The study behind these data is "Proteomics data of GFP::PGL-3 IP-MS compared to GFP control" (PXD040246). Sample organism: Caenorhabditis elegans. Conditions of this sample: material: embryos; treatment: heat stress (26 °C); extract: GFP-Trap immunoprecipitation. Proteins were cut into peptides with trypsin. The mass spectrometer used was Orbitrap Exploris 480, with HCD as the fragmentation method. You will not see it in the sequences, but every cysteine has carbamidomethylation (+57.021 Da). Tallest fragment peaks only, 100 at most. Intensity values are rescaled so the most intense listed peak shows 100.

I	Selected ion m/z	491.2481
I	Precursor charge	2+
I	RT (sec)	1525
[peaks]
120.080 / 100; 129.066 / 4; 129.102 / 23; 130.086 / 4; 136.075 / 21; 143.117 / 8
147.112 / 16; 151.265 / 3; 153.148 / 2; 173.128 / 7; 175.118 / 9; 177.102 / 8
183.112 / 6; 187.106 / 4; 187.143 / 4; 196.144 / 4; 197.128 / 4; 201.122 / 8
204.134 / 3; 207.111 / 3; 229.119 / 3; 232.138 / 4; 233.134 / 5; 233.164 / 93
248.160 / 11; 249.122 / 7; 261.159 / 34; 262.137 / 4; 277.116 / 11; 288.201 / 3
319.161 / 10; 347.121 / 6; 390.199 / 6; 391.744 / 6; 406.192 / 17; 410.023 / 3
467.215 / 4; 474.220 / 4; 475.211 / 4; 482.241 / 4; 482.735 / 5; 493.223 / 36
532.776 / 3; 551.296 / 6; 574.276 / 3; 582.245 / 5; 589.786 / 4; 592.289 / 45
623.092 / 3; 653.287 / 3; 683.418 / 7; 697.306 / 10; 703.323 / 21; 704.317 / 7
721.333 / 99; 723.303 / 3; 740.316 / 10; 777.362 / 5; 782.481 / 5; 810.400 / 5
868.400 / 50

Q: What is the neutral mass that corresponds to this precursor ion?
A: 980.482 Da = 2 × (m/z − 1.00728).

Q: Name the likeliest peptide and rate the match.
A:
1. LFEVSSGDK (0.99)

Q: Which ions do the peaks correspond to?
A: 120.08 = F immonium, 129.10 = y1-H2O, 130.09 = y1-NH3, 147.11 = y1, 187.11 = VS internal, 201.12 = EV-CO internal, 229.12 = EV internal, 233.16 = a2, 249.12 = FE-CO internal, 261.16 = b2, 262.14 = y2, 277.12 = FE internal, 319.16 = y3, 347.12 = SSGD internal, 390.20 = b3, 406.19 = y4, 475.21 = y5-H2O, 482.24 = precursor-H2O^2+, 482.74 = precursor-NH3^2+, 493.22 = y5, 574.28 = y6-H2O, 592.29 = y6, 703.32 = y7-H2O, 721.33 = y7, 868.40 = y8

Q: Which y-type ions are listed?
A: y1, y2, y3, y4, y5, y6, y7 and y8.

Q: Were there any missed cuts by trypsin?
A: None were missed.

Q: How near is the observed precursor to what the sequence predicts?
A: m/z calculated: 491.2480. Resulting error: +0.2 ppm.